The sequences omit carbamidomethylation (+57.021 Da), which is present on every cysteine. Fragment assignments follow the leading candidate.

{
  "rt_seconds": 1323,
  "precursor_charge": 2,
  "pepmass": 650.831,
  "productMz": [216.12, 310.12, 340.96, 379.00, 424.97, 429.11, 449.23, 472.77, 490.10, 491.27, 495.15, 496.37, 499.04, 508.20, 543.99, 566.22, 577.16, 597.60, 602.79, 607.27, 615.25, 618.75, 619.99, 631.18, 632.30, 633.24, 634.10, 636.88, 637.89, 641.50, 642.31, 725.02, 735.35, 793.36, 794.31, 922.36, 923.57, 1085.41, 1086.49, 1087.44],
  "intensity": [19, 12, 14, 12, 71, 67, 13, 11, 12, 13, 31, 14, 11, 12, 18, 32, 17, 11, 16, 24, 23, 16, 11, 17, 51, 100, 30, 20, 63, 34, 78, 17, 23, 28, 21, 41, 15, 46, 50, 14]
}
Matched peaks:
ion	m/z
y(2) +YK	310.12
y(4) +GQ	495.15
y(5) +A	566.22
y(7) +QV	793.36
y(8) +E	922.36
y(9) +Y	1085.41
y(10)++ +K	607.27
b(2) +SK	216.12
b(3) +Y	379.00
b(4) +E	508.20
b(6) +QV	735.35
b(4)-H2O	490.10
b(4)-NH3	491.27
prec-H2O++	641.50
Peptide: SKYEQVAGQYK
Match confidence: very high
Modified residues: none; Elemental formula: C58H89N15O19; Explained intensity: 30%

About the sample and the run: Enzyme: trypsin. Frag. method: CID. Low-resolution MS/MS; allow 0.5 m/z on fragment masses.